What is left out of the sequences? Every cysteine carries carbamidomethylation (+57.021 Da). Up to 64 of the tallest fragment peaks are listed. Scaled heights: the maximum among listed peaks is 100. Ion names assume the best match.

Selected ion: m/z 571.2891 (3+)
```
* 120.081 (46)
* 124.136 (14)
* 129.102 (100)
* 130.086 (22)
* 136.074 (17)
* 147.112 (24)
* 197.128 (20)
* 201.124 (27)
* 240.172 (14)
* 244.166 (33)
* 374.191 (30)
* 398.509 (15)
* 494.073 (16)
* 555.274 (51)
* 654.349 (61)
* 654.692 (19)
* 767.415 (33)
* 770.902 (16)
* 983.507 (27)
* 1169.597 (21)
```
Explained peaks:
129.102: y1-18
654.349: y6
555.274: y5
767.415: y7
983.507: y9
201.124: a2
147.112: y1
130.086: y1-17
1169.597: y10
136.074: imm Y
Assignment: IDDAKWSEIVSAYSK 90%
Monoisotopic mass: 1710.8465 Da | Precursor mass error: -0.6 ppm | Bond coverage: 6 of 14 | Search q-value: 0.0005 | Species: Flavobacterium johnsoniae | Measured neutral mass: 1710.845 Da

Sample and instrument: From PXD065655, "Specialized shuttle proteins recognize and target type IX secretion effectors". Species: Flavobacterium johnsoniae. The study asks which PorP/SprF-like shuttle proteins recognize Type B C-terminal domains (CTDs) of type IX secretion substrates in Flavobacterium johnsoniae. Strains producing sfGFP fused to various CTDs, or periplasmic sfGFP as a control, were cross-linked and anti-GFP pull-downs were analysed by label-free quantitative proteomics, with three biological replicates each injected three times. Experimental condition: strain: CJ1827 (streptomycin-resistant derivative of ATCC 17061); material: cell lysate; medium: Casitone Yeast Extract (CYE); extract: anti-GFP co-immunoprecipitation after DSSO cross-linking. The proteins were cleaved with trypsin. The instrument used was Q Exactive Plus. Charge deconvolution was applied to those fragments whose charge was readable.